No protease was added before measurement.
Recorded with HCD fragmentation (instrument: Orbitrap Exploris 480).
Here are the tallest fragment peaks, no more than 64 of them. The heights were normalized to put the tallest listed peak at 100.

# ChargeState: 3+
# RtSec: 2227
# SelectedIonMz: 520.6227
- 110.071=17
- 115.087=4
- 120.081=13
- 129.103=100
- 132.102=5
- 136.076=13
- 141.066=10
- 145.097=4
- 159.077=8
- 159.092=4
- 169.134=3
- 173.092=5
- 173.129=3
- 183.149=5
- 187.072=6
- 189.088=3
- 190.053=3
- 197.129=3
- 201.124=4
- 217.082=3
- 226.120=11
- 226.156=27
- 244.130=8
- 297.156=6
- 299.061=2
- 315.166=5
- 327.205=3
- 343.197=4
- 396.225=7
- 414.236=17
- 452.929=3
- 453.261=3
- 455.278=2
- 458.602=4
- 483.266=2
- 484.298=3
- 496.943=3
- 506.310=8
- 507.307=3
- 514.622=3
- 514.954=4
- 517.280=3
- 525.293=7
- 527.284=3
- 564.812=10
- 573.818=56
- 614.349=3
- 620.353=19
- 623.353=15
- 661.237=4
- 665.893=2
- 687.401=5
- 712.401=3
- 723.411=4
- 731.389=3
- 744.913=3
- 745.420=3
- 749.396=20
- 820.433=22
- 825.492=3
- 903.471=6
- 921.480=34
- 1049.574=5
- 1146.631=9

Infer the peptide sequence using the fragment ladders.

The precursor is at m/z 520.6227, its charge is 3+, and its neutral mass is 1558.846 Da.

y ions, from the C-terminus, starting at water plus a proton (19.018):
y1 132.102: +113.084 = L/I
y 506.310: +374.208 = a stretch that the mass alone does not identify
y 620.353: +114.043 = N
y 749.396: +129.043 = E
y 820.433: +71.037 = A
y 921.480: +101.047 = T
y 1049.574: +128.094 = K
y 1146.631: +97.057 = P
Subtract the last y ion from the whole peptide (MH+): 413.22 = a stretch that the mass alone does not identify

b ladder as read from the N-terminus, with a proton (1.007) as the base:
b 187.072: +186.065 = a mass that would fit W, or A + D, or E + G
b 315.166: +128.094 = K
b 414.236: +99.070 = V

What the steps support is <gap 186.065>KVPKTAEN<gap 374.208>L; they leave the rest open. L is written for L/I.

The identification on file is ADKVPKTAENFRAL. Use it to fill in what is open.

Gap 186.065 -> AD (186.064)
Gap 374.208 -> FRA (374.207)
Its calculated mass is 1558.847 Da, and the precursor gives 1558.846.

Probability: 0.99
Labelled peaks: 120.081 -> imm(F) | 132.102 -> y1 | 145.097 -> int(TA-CO) | 159.077 -> a2 | 169.134 -> int(VP-CO) | 173.092 -> int(TA) | 187.072 -> b2 | 197.129 -> int(VP) | 226.156 -> int(PK) | 244.130 -> int(DK) | 297.156 -> b3-H2O | 315.166 -> b3 | 327.205 -> int(PKT) | 343.197 -> int(DKV) | 396.225 -> b4-H2O | 414.236 -> b4 | 458.602 -> y12+++ | 496.943 -> y13+++ | 506.310 -> y4 | 514.622 -> p-H2O+++ | 514.954 -> p-NH3+++ | 525.293 -> y9++ | 527.284 -> int(PKTAE) | 564.812 -> y10-H2O++ | 573.818 -> y10++ | 614.349 -> y11-H2O++ | 620.353 -> y5 | 623.353 -> y11++ | 687.401 -> y12++ | 723.411 -> b7-NH3 | 731.389 -> y6-H2O | 744.913 -> y13++ | 745.420 -> y13++ iso1 | 749.396 -> y6 | 820.433 -> y7 | 903.471 -> y8-H2O | 921.480 -> y8 | 1049.574 -> y9 | 1146.631 -> y10